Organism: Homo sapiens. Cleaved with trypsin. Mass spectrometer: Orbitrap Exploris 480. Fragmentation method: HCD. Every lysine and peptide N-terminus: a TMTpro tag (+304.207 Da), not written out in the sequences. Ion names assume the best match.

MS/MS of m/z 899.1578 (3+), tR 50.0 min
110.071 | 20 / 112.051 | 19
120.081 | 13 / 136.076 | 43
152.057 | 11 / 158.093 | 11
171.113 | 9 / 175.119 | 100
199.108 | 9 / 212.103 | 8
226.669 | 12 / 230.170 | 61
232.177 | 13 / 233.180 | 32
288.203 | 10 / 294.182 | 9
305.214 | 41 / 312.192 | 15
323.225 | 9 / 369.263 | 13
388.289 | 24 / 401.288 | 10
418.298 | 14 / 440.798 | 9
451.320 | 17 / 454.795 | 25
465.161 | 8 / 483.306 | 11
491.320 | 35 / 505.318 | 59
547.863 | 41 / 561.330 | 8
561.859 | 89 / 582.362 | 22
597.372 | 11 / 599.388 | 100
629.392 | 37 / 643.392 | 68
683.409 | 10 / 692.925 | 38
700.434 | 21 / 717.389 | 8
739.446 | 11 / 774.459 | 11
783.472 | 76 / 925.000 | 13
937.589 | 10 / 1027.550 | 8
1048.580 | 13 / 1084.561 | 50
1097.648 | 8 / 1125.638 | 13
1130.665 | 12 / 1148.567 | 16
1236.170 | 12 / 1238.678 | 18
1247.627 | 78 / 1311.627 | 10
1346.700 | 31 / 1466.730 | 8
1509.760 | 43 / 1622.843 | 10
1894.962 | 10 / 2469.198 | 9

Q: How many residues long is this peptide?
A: Residue count: 18.

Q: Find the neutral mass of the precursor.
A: The neutral mass is 2694.452 Da, from (m/z − 1.00728) × 3.

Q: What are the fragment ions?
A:
175.119  y1
288.203  y2
401.288  y3
599.388  y5
700.434  y6
1148.567  y10
1311.627  y11
369.263  b1++
454.795  b3++
505.318  b4++
561.859  b5++
643.392  b6++
692.925  b7++
774.459  b8++
925.000  b11++
158.093  y1-NH3
582.362  y5-NH3
683.409  y6-NH3
783.472  y7-CH4SO
1027.550  y9-CH4SO
1084.561  y10-CH4SO
1247.627  y11-CH4SO
1346.700  y12-CH4SO
1509.760  y13-CH4SO
1622.843  y14-CH4SO
1894.962  y17-CH4SO
171.113  internal TP-CO
199.108  internal TP
294.182  internal PTL-H2O
312.192  internal PTL
465.161  internal YGED
136.076  Y immonium
305.214  intact tag

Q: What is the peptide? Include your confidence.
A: KGNTLYVYGEDM(+15.99)TPTLLR
Confidence in the match: 0.99

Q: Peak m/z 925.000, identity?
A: The signal at m/z 925.000 corresponds to b11++, namely the first 11 residues (KGNTLYVYGED), charge 2+.

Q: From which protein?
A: Negative elongation factor E (NELFE, P18615), residues 260 to 277.

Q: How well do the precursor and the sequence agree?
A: Error in ppm: -1.2 (calculated m/z 899.1589).